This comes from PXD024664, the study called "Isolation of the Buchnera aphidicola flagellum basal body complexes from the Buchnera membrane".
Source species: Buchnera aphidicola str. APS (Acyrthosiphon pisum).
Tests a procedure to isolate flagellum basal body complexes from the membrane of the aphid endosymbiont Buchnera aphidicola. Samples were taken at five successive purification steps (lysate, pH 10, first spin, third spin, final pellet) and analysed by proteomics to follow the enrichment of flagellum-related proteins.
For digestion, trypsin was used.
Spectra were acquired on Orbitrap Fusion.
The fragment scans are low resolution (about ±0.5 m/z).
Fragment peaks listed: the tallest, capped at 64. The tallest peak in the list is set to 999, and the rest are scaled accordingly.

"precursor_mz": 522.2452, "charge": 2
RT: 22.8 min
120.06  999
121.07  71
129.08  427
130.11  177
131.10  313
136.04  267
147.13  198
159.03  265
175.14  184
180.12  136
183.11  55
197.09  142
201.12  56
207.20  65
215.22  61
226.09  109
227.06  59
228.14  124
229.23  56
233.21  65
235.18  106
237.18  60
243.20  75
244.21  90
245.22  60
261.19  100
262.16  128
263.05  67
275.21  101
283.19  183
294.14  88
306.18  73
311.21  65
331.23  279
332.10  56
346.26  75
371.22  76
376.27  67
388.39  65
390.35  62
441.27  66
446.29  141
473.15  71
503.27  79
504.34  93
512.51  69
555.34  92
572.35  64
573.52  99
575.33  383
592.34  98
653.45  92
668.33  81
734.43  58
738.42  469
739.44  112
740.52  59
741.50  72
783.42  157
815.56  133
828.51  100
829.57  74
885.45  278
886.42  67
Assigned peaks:
ion	m/z
imm. F	120.06
a2	131.10
imm. Y	136.04
b2	159.03
y1	175.14
b3	306.18
y3	331.23
a4	441.27
y4	446.29
y5	575.33
y6	738.42
y6 13C	739.44
y7	885.45
y7 13C	886.42
Sequence: SAFYEDGVR (confidence 0.99)
Precursor mass error: +3.7 ppm | Neutral mass: 1042.476 Da | Order not fixed by the main ion series: S1-A2, G7-V8